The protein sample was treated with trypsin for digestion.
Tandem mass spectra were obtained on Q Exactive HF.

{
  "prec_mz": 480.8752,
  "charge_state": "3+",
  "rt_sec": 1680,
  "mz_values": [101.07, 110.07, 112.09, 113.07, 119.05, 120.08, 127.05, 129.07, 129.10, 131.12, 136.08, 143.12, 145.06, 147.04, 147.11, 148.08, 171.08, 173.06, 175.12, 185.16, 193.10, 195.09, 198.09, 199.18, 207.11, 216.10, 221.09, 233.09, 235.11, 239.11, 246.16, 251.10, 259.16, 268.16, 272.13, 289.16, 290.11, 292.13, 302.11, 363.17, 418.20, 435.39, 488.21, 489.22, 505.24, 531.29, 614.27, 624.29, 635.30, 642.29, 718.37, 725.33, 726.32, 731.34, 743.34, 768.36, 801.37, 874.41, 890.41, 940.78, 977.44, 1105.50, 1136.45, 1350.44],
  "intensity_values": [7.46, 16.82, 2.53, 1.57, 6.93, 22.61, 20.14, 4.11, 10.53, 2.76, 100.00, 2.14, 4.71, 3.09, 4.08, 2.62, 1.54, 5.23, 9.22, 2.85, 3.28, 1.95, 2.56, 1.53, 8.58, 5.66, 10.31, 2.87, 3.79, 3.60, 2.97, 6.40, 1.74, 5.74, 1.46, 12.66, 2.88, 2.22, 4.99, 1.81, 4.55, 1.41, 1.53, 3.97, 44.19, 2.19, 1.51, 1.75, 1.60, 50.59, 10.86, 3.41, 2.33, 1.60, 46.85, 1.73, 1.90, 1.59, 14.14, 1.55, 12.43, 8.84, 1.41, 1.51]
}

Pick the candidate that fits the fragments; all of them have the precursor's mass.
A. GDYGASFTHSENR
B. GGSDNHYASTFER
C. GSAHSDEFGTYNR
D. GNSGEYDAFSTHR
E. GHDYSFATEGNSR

Answer A: GDYGASFTHSENR.

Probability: 0.99
Marked peaks:
136.08 immonium Y
642.29 y5
743.34 y6
505.24 y4
120.08 immonium F
110.07 immonium H
890.41 y7
289.16 y2
977.44 y8
221.09 internal-YG
175.12 y1
1105.50 y10
207.11 internal-SF-CO
101.07 internal-GA-CO
216.10 internal-GAS
173.06 b2
145.06 a2
418.20 y3
129.07 internal-GA
489.22 y8(2+)
235.11 internal-SF
239.11 internal-TH
725.33 y6-H2O
193.10 internal-YG-CO
198.09 internal-GAS-H2O
112.09 immonium R-NH3
726.32 y6-NH3
292.13 internal-YGA
363.17 y6-H2O(2+)
624.29 y5-H2O
488.21 y4-NH3
272.13 y2-NH3